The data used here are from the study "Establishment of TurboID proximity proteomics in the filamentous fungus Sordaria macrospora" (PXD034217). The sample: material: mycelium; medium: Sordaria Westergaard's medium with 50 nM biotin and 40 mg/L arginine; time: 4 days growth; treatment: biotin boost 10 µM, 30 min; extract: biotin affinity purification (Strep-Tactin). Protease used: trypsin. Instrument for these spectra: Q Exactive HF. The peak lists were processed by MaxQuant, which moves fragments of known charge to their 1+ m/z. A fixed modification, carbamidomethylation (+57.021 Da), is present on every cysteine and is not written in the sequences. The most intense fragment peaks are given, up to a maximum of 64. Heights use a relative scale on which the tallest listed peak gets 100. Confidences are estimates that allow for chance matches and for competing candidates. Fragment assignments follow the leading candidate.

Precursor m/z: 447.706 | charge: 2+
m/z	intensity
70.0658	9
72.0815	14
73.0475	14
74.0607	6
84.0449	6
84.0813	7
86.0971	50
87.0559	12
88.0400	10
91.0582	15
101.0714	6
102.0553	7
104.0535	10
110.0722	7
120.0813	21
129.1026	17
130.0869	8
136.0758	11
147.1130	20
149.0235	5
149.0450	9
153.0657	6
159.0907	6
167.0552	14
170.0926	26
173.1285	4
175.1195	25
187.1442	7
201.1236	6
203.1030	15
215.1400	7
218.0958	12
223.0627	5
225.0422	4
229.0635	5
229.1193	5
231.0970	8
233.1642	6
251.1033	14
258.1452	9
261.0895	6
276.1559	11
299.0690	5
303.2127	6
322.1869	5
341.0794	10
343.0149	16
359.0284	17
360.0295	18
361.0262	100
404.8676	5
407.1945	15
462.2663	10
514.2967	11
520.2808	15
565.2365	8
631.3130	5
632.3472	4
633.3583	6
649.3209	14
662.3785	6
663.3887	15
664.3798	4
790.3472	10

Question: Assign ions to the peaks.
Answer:
  84.0449 imm. E-H2O
  84.0813 imm. K-NH3
  86.0971 imm. L/I
  87.0559 a1
  102.0553 imm. E
  104.0535 imm. M
  129.1026 y1-H2O
  130.0869 y1-NH3
  147.1130 y1
  218.0958 a2
  229.0635 b2-NH3
  258.1452 y2-H2O
  276.1559 y2
  407.1945 y3
  520.2808 y4
  631.3130 y5-H2O
  649.3209 y5

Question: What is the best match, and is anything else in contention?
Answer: NMEIMEK
Confidence in the match: 99%

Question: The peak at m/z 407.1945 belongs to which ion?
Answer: For m/z 407.1945, the assignment is y3: the last 3 residues (MEK), charge 1+.

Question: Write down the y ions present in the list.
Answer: y1, y2, y3, y4 and y5.

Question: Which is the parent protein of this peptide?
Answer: Diphosphomevalonate decarboxylase (SMACR_03607, A0A8S8ZZ78), residues 237 to 243.